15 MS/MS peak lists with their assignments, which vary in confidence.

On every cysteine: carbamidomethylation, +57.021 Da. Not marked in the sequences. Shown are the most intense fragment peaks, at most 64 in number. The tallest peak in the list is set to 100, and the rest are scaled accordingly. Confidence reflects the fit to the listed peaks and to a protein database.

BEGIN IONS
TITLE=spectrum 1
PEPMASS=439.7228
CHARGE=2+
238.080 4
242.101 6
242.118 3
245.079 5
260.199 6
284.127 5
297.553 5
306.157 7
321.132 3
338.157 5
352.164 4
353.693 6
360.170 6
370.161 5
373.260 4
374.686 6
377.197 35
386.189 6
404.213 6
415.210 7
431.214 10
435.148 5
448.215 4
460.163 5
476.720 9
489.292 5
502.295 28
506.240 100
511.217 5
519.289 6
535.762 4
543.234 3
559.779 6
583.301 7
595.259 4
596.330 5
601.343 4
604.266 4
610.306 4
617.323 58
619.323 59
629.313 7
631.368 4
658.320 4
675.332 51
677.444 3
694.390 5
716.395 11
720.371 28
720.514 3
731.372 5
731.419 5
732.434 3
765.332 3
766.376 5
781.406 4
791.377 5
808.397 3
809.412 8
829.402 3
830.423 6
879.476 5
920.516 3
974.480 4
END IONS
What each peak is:
306.157 → y2
377.197 → y3
506.240 → y4
619.323 → y5
720.371 → y6
360.170 → y3-NH3
431.214 → precursor-NH3^2+
Peptide: ASTLEAMR, 98%
Chemical formula: C35H63N11O13S
Bond coverage: 5 of 7
Protein: Mitogen-activated protein kinase 3 (MAPK3, P27361)
Taxon: Homo sapiens
Order taken from the database: A1-S2, M7-R8

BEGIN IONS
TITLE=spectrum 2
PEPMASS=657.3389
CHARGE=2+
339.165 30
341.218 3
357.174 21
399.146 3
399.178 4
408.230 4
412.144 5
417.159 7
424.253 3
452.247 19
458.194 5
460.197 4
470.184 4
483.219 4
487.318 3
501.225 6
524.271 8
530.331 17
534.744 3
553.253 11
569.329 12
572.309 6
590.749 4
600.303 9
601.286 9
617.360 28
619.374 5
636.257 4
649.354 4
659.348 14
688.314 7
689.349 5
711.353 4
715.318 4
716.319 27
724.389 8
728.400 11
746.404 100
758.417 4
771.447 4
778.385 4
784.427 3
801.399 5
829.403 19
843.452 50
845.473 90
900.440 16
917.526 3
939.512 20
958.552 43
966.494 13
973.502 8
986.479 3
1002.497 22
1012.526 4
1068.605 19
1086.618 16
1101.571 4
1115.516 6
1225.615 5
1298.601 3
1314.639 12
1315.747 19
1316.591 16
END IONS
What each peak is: no ion series assigned
Peptide: unknown

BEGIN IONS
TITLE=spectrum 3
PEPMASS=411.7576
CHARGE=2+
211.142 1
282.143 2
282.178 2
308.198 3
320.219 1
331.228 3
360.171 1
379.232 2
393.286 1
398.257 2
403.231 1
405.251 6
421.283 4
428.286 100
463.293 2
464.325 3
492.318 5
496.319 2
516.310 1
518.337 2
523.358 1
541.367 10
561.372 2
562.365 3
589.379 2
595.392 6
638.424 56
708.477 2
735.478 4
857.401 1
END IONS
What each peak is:
331.228 → y3
428.286 → y4
541.367 → y5
638.424 → y6
735.478 → y7
282.143 → b3
211.142 → internal PI
282.178 → internal PLA
308.198 → internal PPI
405.251 → internal PPIP
492.318 → internal PIPLA
Peptide: SPPIPLAK, 90%
Chemical formula: C39H67N9O10
Bond coverage: 5 of 7
Protein: Protein disulfide-isomerase A4 (PDIA4, P13667)
Taxon: Homo sapiens
Order taken from the database: L6-K8

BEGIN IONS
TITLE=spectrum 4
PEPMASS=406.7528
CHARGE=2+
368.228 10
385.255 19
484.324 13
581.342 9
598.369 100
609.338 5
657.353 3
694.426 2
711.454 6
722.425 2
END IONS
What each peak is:
385.255 → y3
484.324 → y4
598.369 → y5
711.454 → y6
368.228 → y3-NH3
581.342 → y5-NH3
694.426 → y6-NH3
Peptide: TINVPLR, 90%
Chemical formula: C36H65N11O10
Bond coverage: 4 of 6
Protein: Complement C1q subcomponent subunit B (C1QB, P02746)
Taxon: Homo sapiens
Order taken from the database: P5-R7

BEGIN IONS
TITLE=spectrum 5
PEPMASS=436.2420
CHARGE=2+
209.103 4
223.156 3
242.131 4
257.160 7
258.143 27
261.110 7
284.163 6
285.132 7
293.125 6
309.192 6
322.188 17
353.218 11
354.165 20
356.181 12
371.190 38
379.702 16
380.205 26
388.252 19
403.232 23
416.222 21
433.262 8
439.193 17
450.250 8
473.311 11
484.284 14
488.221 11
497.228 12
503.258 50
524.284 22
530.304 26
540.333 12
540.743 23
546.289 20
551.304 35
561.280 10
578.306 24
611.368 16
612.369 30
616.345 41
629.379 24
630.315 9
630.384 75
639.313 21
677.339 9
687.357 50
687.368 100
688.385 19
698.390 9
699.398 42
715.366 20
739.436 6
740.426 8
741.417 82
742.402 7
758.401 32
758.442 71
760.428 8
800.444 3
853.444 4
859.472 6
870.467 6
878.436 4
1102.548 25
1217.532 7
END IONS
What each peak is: no ion series assigned
Peptide: not identified

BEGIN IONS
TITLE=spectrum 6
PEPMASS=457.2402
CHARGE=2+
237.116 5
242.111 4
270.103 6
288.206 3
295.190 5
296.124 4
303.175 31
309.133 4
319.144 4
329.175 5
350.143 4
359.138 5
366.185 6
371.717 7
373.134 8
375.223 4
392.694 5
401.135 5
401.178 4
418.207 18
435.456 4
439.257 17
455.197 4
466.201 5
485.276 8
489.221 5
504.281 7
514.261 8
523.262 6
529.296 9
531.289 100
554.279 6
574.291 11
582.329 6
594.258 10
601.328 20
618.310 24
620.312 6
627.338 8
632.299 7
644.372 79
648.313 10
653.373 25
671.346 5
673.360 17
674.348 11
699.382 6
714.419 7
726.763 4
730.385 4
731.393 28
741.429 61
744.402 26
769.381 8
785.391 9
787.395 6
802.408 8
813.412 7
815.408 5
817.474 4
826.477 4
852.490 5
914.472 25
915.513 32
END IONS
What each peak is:
303.175 → y2
418.207 → y3
531.289 → y4
644.372 → y5
741.429 → y6
270.103 → b3
401.178 → y3-NH3
514.261 → y4-NH3
627.338 → y5-NH3
242.111 → a3
439.257 → internal DPLL
Peptide: GDPLLDQR, 85%
Chemical formula: C38H64N12O14
Bond coverage: 5 of 7
Protein: U5 small nuclear ribonucleoprotein 200 kDa helicase (SNRNP200, O75643)
Taxon: Homo sapiens
Order taken from the database: G1-D2, Q7-R8

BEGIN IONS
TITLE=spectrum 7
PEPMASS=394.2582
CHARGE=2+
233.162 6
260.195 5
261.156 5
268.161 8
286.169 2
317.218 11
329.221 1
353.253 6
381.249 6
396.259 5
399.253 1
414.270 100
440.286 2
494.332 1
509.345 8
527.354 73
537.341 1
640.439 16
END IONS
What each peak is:
260.195 → y2
317.218 → y3
414.270 → y4
527.354 → y5
640.439 → y6
261.156 → b2
396.259 → y4-H2O
233.162 → a2
381.249 → internal IIPG
Peptide: FIIPGLK, 95%
Chemical formula: C40H66N8O8
Bond coverage: 5 of 6
Protein: Apolipoprotein B-100 (APOB, P04114)
Taxon: Homo sapiens
Order taken from the database: L6-K7

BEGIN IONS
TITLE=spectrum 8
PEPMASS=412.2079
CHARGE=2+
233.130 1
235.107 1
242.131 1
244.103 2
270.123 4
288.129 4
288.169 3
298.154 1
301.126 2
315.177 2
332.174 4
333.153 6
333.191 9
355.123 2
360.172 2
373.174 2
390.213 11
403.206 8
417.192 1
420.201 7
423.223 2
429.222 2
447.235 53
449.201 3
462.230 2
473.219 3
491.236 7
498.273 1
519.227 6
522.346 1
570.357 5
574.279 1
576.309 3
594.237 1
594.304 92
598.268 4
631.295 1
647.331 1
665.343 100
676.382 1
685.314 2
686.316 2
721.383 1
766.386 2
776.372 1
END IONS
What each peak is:
333.191 → y2
390.213 → y3
447.235 → y4
594.304 → y5
665.343 → y6
766.386 → y7
429.222 → y4-H2O
473.219 → b6-H2O
403.206 → precursor-H2O^2+
301.126 → internal GGW
333.153 → internal AFGG
Peptide: GTAFGGWK, 98%
Chemical formula: C39H54N10O10
Bond coverage: 6 of 7
Protein: Alcohol dehydrogenase class-3 (ADH5, P11766)
Taxon: Homo sapiens
Order taken from the database: W7-K8

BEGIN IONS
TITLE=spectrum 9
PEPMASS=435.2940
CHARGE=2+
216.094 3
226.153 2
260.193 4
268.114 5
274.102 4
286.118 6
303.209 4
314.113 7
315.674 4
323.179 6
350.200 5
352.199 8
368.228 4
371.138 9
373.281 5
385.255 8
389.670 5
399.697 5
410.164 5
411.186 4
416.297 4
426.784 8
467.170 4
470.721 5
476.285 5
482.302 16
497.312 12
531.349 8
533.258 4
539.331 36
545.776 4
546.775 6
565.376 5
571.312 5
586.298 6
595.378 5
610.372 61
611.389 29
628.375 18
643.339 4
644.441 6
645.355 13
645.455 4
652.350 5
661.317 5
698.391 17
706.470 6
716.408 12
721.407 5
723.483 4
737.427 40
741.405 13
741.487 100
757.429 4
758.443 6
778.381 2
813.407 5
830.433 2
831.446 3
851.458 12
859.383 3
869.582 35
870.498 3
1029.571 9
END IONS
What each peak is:
260.193 → y2
373.281 → y3
531.349 → y5
644.441 → y6
741.487 → y7
226.153 → b2
497.312 → b5
723.483 → b7
426.784 → precursor-NH3^2+
869.582 → precursor
595.378 → internal PLSAII
Peptide: KPLSAIIK, 65%

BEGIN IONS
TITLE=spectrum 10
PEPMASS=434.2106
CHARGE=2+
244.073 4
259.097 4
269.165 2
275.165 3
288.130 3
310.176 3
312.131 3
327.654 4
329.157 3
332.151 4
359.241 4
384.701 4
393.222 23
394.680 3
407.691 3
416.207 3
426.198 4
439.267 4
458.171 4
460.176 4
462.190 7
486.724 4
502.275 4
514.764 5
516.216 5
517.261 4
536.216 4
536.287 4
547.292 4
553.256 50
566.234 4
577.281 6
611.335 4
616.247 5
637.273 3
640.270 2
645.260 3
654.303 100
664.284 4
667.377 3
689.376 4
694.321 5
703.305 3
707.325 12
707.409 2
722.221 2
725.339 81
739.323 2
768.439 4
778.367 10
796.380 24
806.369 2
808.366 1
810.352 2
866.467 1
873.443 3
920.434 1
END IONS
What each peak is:
393.222 → y3
553.256 → y4
654.303 → y5
327.654 → y5^2+
725.339 → y6
796.380 → y7
637.273 → y5-NH3
707.325 → y6-H2O
778.367 → y7-H2O
Peptide: AAATCFAR, 95%
Chemical formula: C36H58N12O11S
Bond coverage: 5 of 7
Protein: Phospholipase A2, membrane associated (PLA2G2A, P14555)
Taxon: Homo sapiens
Order taken from the database: F6-R8

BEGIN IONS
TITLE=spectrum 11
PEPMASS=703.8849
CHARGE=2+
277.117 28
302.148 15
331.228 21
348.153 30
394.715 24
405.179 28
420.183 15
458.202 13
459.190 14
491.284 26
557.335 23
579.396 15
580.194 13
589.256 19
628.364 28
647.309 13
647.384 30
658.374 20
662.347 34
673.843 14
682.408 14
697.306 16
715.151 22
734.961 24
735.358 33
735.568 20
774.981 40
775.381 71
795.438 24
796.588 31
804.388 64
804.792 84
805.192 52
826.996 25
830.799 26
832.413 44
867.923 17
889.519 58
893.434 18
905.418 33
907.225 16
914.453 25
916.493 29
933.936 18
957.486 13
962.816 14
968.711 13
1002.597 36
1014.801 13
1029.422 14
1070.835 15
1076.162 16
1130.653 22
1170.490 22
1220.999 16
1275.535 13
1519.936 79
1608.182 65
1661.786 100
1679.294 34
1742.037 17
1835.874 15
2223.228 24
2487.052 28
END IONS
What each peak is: no ion series assigned
Peptide: no reliable match

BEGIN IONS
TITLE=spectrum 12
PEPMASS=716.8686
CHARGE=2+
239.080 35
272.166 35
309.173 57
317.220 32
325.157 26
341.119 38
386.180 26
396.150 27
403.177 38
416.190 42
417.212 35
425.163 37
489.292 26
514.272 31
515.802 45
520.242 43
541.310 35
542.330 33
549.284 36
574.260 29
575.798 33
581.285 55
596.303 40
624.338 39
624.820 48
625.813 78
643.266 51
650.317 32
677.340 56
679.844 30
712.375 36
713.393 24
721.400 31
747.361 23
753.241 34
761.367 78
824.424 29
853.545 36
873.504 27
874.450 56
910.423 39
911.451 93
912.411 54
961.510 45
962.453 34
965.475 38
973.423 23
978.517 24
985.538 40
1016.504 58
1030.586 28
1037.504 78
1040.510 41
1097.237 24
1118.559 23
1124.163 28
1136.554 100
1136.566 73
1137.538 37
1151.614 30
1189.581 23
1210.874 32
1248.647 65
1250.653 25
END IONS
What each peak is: no ion series assigned
Peptide: unidentified

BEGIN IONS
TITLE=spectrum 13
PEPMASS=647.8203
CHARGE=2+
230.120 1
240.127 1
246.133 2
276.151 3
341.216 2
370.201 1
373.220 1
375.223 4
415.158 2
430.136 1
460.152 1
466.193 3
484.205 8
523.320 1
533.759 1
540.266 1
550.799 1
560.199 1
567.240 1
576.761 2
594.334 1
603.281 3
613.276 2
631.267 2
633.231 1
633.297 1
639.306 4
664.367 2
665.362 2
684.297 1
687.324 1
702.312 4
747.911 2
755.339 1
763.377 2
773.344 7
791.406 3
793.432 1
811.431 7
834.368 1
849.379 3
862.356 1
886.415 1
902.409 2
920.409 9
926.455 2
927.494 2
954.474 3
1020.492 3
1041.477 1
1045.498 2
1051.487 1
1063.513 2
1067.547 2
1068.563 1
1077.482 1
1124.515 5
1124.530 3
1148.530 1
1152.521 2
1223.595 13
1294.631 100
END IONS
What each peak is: no ion series assigned
Peptide: unassigned

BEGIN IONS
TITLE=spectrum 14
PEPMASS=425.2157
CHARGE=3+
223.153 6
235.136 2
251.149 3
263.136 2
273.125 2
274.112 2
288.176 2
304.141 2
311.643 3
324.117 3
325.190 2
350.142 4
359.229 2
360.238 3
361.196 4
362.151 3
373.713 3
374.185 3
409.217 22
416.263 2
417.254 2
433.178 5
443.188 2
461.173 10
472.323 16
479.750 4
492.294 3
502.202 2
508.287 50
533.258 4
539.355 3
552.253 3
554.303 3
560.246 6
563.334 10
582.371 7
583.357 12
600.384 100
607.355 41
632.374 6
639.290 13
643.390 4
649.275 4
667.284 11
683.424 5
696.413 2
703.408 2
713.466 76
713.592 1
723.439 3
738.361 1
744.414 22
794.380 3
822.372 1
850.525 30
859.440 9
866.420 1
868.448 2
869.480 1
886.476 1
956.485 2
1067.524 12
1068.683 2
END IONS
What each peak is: no ion series assigned
Peptide: not identified

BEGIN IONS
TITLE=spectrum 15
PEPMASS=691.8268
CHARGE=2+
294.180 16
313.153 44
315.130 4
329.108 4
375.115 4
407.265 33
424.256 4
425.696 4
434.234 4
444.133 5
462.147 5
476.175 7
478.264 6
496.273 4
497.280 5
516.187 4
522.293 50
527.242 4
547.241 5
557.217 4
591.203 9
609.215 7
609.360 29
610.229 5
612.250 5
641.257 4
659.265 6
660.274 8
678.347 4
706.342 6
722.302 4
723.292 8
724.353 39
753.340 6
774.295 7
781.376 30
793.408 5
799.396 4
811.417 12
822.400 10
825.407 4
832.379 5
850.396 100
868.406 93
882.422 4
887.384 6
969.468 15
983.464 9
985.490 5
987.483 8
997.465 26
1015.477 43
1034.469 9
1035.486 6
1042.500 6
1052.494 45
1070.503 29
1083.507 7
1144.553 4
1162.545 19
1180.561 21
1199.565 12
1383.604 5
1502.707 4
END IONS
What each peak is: no ion series assigned
Peptide: no peptide assigned

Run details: Taxonomy: Homo sapiens. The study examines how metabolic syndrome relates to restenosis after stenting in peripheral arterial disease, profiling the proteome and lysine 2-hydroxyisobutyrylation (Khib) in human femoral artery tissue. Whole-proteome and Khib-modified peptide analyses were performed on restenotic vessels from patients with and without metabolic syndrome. The protein sample was treated with trypsin for digestion. Measured on timsTOF Pro. Note that fragments of known charge are reported as if singly charged.